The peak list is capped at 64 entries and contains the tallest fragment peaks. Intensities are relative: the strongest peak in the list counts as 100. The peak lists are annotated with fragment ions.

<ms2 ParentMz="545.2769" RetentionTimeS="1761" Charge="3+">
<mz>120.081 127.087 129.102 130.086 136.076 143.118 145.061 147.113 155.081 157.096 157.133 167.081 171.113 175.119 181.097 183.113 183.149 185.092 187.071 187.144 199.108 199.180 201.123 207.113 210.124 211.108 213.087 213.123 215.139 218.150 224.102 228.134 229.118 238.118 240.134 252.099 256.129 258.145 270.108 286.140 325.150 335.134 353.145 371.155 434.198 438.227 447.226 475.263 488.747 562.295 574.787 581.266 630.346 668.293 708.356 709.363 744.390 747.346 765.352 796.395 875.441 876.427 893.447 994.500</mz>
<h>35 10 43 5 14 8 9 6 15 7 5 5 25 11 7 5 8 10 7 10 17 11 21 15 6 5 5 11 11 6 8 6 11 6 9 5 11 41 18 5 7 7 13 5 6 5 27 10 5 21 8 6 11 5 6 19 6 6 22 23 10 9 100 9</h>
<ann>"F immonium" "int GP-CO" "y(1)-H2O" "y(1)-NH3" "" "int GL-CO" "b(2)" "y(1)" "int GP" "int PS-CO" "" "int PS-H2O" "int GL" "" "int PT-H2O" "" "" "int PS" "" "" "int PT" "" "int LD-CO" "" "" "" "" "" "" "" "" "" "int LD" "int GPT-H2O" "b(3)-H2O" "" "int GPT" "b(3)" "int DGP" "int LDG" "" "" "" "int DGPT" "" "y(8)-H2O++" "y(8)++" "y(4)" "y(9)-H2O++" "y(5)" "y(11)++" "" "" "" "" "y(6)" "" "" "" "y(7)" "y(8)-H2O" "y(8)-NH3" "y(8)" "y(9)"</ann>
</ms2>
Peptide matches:
1. SGLLDGPTPSFSGDRK (confidence 0.99)
PTMs: none
Molecular formula: C70H112N20O25
Precursor error: -1.1 ppm
Explained intensity: 70%
Cleavages seen: 10 of 15
Precursor neutral mass: 1632.809 Da

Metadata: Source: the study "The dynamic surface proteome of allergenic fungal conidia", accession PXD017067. Recorded for this sample: organism: Alternaria alternata; material: resting conidia. Digest: trypsin. Which instrument? Q Exactive.